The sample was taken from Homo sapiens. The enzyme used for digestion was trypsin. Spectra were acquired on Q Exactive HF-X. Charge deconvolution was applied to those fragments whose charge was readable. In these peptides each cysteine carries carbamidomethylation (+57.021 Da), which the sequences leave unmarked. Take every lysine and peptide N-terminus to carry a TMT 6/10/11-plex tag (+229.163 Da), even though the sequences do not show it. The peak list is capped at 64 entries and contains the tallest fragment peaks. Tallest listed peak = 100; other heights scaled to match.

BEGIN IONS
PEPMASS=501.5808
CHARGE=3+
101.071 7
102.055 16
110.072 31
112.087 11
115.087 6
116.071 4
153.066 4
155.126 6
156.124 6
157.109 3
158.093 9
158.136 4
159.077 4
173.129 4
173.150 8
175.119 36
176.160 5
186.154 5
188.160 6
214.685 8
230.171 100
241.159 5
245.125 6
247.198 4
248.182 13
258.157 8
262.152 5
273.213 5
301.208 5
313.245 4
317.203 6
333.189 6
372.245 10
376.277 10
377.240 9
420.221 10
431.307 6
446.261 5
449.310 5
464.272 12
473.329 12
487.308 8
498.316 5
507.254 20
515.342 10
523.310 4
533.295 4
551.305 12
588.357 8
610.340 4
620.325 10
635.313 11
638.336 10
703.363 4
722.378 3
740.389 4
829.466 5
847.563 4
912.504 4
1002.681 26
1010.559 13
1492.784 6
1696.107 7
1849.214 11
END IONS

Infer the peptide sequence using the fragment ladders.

Taking the precursor at m/z 501.5808 with its charge of 3+, we get a neutral mass of 1501.721 Da.

In the y series, reading runs from the C-terminus and begins at water plus a proton (19.018):
y1 175.119: +156.101 = R
y2 262.152: +87.033 = S
y3 333.189: +71.037 = A
y4 420.221: +87.032 = S
y5 507.254: +87.033 = S
y6 635.313: +128.059 = Q
Going from the last y ion to the whole peptide (MH+): 867.41 = an unresolved gap

The b series is read from the N-terminus and starts from a proton (1.007):
b1 377.240: +376.233 = F with the terminal +229.16
b2 464.272: +87.032 = S
b3 551.305: +87.033 = S
b4 638.336: +87.031 = S

The complement of y 635.313 lies 230.09 from b 638.336: a gap, perhaps E + T

Reading, N- to C-terminus: FSSS<gap 230.09>QSSASR (unresolved stretches are given as masses).

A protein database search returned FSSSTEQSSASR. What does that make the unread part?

230.09 Da is TE, whose residues add up to 230.090.
The whole peptide comes to 1501.721 Da, against 1501.721 measured.

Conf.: 0.99
Identified fragments: 101.071 [immonium Q], 102.055 [immonium E], 112.087 [immonium R-NH3], 157.109 [y1-H2O], 158.093 [y1-NH3], 175.119 [y1], 230.171 [intact tag], 245.125 [y2-NH3], 262.152 [y2], 333.189 [y3], 377.240 [b1], 420.221 [y4], 446.261 [b2-H2O], 464.272 [b2], 507.254 [y5], 523.310 [a3], 533.295 [b3-H2O], 551.305 [b3], 610.340 [a4], 620.325 [b4-H2O], 635.313 [y6], 638.336 [b4]